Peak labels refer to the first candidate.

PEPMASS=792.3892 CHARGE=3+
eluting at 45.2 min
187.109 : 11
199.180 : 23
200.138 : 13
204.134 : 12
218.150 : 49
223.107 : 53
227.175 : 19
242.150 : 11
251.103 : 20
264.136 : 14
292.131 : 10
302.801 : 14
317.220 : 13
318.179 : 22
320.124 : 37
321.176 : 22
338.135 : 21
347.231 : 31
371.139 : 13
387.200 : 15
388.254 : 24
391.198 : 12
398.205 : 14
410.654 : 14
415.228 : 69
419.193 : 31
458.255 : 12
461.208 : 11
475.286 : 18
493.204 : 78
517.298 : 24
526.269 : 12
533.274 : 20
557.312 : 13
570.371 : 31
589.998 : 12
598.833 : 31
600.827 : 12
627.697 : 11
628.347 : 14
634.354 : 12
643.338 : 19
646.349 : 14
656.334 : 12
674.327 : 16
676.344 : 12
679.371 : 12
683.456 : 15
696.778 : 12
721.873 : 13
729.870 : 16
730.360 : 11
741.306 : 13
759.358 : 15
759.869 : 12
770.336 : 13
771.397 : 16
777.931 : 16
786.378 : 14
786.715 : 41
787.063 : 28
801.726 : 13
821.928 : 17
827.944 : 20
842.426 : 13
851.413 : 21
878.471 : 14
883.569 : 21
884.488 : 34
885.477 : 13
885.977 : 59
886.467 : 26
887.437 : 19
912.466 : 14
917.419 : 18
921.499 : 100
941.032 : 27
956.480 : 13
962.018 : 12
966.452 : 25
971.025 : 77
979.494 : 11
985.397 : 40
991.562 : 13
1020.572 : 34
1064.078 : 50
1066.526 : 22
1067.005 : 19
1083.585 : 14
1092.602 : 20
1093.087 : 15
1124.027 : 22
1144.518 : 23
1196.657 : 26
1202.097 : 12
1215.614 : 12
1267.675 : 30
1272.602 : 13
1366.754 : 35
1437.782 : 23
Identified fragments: y2 +GK at 204.134, y3 +N at 318.179, y4 +P at 415.228, y6 +MQ at 674.327, y8 +NE at 917.419, y15^2 at 887.437, y17^2 +GT at 966.452, y19^2 +SL at 1066.526, y20^2 +D at 1124.027, b10^2 at 557.312, b11^2 +S at 600.827, b13^2 +EE at 729.870, b15^2 +NE at 851.413, y2-17 at 187.109, y4-17 at 398.205, y5-17 at 526.269, b15-18^2 at 842.426, parent-18^3 at 786.378, parent-17^3 at 786.715
Sequences that fit:
1) KDSLGTREILSEENEMQPNGK [almost certain, 99%]
Chemical formula: C97H163N29O38S
Calculated monoisotopic mass: 2374.1435 Da
Precursor mass error: +1.0 ppm
Matched intensity: 18%
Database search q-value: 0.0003
Source protein: Long-chain-fatty-acid--CoA ligase 4 (Acsl4, Q9QUJ7)
Residues: 93-113
Protein's organism: Mus musculus
Order not fixed by the main ion series: S3-L4, G5-T6, R7-L10, N14-E15, M16-Q17, G20-K21
Another precursor seems to contribute: SYSVVASEYDKQHSILPARVK (3+, m/z 793.09): b2 at 251.103, b3 at 338.135, y5 at 570.371, y6 at 683.456, y8 at 883.569

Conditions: Material from Mus musculus was analysed. The digesting enzyme was trypsin. Acquisition details: instrument Q Exactive HF-X, fragmentation HCD.